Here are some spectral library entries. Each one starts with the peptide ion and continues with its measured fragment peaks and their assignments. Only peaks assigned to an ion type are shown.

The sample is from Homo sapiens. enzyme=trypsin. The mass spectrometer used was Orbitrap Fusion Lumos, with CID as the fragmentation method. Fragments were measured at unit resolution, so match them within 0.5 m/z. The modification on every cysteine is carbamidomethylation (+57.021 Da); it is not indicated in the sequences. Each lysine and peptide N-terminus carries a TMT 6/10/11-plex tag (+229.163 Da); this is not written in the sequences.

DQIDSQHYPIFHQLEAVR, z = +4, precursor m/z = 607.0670
345.2=20% [y3] 473.3=25% [b2] 474.3=40% [y4] 475.2=17% [y4 iso1] 527.1=92% [b7++]
556.7=18% [y9++] 576.0=96% [y14+++] 587.4=100% [y5] 588.4=32% [y5 iso1] 686.8=31% [y11++]
701.3=80% [b4] 702.3=32% [b4 iso1] 714.1=49% [b10++] 715.4=61% [y6] 716.3=31% [y6 iso1]
787.6=92% [b11++] 788.3=33% [b5] 852.4=17% [y7] 856.2=45% [b12++] 916.4=35% [b6]
Posterior probability: 0.99

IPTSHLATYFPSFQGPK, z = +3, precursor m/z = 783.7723
343.3=3% [b1] 376.3=6% [y1] 383.4=9% [b5++] 439.9=12% [b6++] 473.3=12% [y2]
474.3=5% [y2 iso1] 475.5=23% [b7++] 495.5=34% [y7++] 516.8=35% [b8-H2O++] 526.0=20% [b8++]
530.3=33% [y3] 531.3=10% [y3 iso1] 569.0=18% [y8++] 598.6=84% [b9-H2O++] 607.6=39% [b9++]
658.4=14% [y4] 659.4=8% [y4 iso1] 681.2=100% [b10++] 729.4=4% [b11++] 772.6=9% [b12++]
805.4=7% [y5] 806.5=4% [y5 iso1] 837.9=16% [b13-H2O++ or b13-NH3++] 846.8=8% [b13++] 878.4=3% [b6]
892.4=6% [y6] 910.9=48% [b14++] 939.3=23% [b15++] 972.5=4% [y7-NH3] 989.5=79% [y7]
1136.5=20% [y8] 1213.6=5% [b9] 1299.6=4% [y9] 1360.6=12% [b10]
Posterior probability: 0.99

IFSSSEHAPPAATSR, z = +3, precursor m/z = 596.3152
301.8=3% [y6++] 350.4=25% [y7++] 454.5=5% [y9++] 505.3=2% [y5] 509.6=81% [b7++]
545.1=100% [b8++] 602.3=5% [y6] 699.3=60% [y7] 770.4=10% [y8] 880.4=13% [b6]
1018.5=3% [y10-H2O] 1088.6=5% [b8]
Posterior probability: 0.99

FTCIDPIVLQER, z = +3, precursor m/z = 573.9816
304.1=5% [y2] 376.2=15% [b4++] 418.9=2% [y7-H2O++] 427.8=100% [y7++] 432.2=19% [y3]
433.7=17% [b5++] 478.3=3% [b2] 482.3=48% [b6++] 485.3=19% [y8++] 538.8=36% [b7++]
541.9=3% [y9++] 545.2=33% [y4] 546.1=3% [y4 iso1] 588.3=31% [b8++] 638.3=24% [b3]
639.3=2% [b3 iso1] 644.5=59% [y5 or b9++] 751.4=12% [b4] 752.3=2% [b4 iso1] 757.4=4% [y6]
758.3=1% [y6 iso1] 773.5=3% [b11++] 854.5=38% [y7] 855.5=7% [y7 iso1] 866.4=57% [b5]
867.4=8% [b5 iso1] 963.5=1% [b6] 969.5=7% [y8] 970.5=2% [y8 iso1] 1076.6=6% [b7]
1175.6=1% [b8]
Posterior probability: 0.99